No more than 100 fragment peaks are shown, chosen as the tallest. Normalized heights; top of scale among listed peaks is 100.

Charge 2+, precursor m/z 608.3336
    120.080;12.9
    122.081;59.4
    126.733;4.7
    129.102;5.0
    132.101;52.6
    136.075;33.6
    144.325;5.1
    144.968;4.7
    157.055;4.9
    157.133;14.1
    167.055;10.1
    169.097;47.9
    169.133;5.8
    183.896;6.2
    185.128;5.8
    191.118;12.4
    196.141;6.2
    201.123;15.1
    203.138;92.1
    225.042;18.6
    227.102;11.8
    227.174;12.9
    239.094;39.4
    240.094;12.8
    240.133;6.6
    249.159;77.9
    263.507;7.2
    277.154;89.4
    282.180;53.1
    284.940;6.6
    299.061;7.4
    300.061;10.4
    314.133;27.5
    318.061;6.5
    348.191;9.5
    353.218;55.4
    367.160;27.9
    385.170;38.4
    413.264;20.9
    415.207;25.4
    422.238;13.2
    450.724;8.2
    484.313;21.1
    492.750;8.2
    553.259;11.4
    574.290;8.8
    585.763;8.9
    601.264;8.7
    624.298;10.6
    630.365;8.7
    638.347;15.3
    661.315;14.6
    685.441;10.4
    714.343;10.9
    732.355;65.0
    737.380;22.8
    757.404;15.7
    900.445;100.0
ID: LYAPESAPALAL [99%]
Elemental formula: C57H90N12O17
Monoisotopic mass: 1214.6547 Da
Explained intensity: 63%
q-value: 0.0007
Observed mass: 1214.653 Da
Cleavage: one end was not made by the enzyme
Fragment assignments: b9 (900.445) | y2 (203.138) | b2 (277.154) | a2 (249.159) | b7 (732.355) | APAL internal (353.218) | PAL internal (282.180) | y1 (132.101) | AP internal (169.097) | APES internal (385.170) | imm. Y (136.075) | PES internal (314.133) | y5 (484.313) | b6 (661.315) | PE internal (227.102) | PESAPA internal (553.259) | b7-H2O (714.343) | b3 (348.191) | b5 (574.290) | APA internal (240.133) | y2-H2O (185.128)

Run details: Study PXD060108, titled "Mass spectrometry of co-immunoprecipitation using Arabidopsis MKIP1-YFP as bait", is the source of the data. The sample was taken from Arabidopsis thaliana. Conditions of this sample: strain: Col-0; extract: anti-YFP co-immunoprecipitate. Digestion: trypsin. Acquired on Q Exactive. These are deconvoluted peaks, so an ion of higher charge, the precursor included, can appear at its 1+ m/z.